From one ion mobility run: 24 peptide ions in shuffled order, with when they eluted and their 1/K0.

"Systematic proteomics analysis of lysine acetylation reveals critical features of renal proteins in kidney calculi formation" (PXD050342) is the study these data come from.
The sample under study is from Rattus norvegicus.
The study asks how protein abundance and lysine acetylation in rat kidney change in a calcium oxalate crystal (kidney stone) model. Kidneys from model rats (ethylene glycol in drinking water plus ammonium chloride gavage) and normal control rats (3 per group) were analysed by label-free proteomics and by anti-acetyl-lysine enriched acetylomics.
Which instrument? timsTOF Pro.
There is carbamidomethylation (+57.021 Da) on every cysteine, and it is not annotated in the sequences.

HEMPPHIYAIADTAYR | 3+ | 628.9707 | 40.7 min | 0.932
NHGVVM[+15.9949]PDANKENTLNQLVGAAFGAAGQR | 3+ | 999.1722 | 67.7 min | 1.086
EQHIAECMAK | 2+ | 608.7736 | 9.6 min | 0.948
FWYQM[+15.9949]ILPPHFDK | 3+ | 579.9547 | 72.8 min | 0.845
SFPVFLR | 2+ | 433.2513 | 60.9 min | 0.800
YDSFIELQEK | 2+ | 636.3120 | 48.0 min | 0.961
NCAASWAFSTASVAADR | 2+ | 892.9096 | 56.3 min | 1.118
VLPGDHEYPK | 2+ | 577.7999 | 14.2 min | 0.966
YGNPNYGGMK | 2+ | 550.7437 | 14.4 min | 0.895
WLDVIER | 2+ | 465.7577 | 50.4 min | 0.838
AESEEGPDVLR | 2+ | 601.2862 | 22.2 min | 0.909
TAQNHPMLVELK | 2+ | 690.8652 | 32.0 min | 1.017
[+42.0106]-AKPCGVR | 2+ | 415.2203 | 8.1 min | 0.785
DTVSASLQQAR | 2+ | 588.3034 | 20.4 min | 0.916
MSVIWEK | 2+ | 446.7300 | 40.4 min | 0.793
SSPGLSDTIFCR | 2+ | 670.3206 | 49.5 min | 0.980
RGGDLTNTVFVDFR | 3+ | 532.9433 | 57.6 min | 0.811
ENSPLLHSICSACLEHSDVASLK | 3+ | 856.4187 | 53.9 min | 1.098
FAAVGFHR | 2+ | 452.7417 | 23.2 min | 0.847
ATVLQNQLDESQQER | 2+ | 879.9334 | 29.4 min | 1.090
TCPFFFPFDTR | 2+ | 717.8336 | 79.9 min | 1.034
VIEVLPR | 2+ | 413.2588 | 36.4 min | 0.786
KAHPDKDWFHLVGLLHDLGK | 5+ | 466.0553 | 68.8 min | 0.811
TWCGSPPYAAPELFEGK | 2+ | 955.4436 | 67.8 min | 1.136